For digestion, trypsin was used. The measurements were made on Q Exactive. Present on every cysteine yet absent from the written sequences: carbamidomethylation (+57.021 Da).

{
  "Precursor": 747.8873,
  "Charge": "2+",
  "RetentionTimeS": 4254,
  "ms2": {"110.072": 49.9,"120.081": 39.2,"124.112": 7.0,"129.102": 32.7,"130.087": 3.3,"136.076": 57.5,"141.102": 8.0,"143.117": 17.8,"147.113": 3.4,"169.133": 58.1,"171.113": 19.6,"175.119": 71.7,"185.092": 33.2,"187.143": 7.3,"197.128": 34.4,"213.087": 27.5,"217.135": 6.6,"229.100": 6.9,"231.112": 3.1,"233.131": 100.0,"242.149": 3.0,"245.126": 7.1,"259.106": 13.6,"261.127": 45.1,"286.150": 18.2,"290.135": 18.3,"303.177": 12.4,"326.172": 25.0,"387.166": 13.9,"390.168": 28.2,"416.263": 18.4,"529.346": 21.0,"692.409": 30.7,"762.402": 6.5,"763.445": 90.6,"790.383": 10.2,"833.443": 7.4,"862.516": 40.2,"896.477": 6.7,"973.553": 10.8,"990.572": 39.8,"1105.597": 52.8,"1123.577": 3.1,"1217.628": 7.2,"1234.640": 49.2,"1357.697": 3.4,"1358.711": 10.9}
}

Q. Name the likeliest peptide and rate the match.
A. M(ox)LEDQVAYLLQR
Est. probability: 0.99

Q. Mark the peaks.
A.
- 233.13: a2
- 763.45: y6
- 175.12: y1
- 136.08: Imm-Y
- 1105.60: y9
- 1234.64: y10
- 261.13: b2
- 862.52: y7
- 990.57: y8
- 197.13: b2-64
- 692.41: y5
- 390.17: b3
- 326.17: b3-64
- 529.35: y4
- 171.11: internal-VA
- 416.26: y3
- 286.15: y2-17
- 143.12: internal-VA-28
- 303.18: y2
- 973.55: y8-17
- 242.15: internal-LQ